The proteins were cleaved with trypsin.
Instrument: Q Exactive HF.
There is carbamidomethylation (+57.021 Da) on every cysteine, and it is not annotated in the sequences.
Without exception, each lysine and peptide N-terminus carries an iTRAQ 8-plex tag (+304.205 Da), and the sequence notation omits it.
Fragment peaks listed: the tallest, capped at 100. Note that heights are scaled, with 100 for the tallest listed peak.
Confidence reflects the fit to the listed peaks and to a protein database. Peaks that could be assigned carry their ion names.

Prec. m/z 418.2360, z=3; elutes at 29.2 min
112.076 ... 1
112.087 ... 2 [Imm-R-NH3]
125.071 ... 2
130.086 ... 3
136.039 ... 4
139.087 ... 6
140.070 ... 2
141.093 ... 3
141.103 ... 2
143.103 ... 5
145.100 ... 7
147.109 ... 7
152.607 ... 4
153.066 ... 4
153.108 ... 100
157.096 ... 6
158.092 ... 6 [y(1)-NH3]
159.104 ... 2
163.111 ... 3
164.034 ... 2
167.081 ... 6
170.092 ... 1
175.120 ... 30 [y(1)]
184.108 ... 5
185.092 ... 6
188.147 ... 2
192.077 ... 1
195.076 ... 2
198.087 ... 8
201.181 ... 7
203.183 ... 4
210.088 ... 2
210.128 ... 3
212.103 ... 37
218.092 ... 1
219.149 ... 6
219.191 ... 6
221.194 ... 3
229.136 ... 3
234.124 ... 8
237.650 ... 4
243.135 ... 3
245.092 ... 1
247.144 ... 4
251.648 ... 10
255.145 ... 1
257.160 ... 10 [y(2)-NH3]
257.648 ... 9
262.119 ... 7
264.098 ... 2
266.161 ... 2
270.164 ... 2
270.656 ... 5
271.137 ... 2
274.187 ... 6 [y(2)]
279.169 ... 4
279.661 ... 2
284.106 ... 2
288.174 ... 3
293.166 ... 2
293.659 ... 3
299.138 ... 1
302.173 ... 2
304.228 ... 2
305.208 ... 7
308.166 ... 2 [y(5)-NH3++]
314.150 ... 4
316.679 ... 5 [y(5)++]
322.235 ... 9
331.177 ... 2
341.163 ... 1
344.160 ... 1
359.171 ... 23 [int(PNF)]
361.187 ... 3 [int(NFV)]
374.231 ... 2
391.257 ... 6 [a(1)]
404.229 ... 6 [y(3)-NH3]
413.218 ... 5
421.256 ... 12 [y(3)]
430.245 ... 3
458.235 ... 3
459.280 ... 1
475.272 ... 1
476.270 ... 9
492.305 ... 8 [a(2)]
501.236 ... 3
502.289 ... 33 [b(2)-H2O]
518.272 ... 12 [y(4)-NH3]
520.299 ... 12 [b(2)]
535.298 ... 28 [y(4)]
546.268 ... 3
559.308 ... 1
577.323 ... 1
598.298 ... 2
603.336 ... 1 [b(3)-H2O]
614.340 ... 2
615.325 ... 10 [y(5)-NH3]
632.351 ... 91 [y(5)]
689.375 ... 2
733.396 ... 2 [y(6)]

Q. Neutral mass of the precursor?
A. By the relation M = (m/z − 1.00728) × 3, M is 1251.686 Da.

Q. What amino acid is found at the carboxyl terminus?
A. Arginine (R)

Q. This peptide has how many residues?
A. The peptide has 8 residues.

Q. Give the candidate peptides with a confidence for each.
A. NTTPNFVR
Estimated confidence: almost certain, 99%
Other candidates: none close

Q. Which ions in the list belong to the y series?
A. y1, y2, y3, y4, y5 and y6.

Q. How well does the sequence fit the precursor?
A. Since the calculated m/z is 418.2366, the error works out to -1.3 ppm.

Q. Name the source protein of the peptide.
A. Myosin-11 (MYH11, A0A452E5B5), residues 670 to 677; it is shared, with other genes numbering 1.

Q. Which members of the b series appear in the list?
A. b2.